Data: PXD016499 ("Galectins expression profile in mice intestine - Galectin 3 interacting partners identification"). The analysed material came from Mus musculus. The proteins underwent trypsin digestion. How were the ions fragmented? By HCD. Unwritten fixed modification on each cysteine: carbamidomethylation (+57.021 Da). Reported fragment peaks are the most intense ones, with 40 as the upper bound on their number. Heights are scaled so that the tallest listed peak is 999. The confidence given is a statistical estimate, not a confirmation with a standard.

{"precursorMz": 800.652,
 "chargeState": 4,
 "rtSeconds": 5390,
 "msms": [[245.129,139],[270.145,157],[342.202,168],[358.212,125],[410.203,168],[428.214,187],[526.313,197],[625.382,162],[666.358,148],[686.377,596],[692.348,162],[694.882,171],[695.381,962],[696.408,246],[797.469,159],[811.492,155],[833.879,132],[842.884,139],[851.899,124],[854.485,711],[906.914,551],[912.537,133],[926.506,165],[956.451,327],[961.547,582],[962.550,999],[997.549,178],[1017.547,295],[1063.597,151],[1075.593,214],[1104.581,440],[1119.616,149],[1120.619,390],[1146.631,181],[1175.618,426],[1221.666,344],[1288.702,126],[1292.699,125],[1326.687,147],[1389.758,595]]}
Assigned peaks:
245.129  b2
358.212  b3
526.313  y4
625.382  y5
696.408  y6
797.469  y7
833.879  b15-H2O++
842.884  b15++
854.485  y8
906.914  b16++
956.451  b17++
1017.547  y9
1104.581  y10
1175.618  y11
1288.702  y12
Match: FPIIVSQDCGHEETAQVIASYGTAVTHIR
Assignment confidence: fairly confident
Formula: C140H219N39O45S
Share of listed intensity explained: 36%
From protein: Alpha-1,3-mannosyl-glycoprotein 2-beta-N-acetylglucosaminyltransferase (Mgat1, P27808)
Neutral mass: 3198.579 Da
Residues the ladder does not order: F1-P2, I4-A15, T26-R29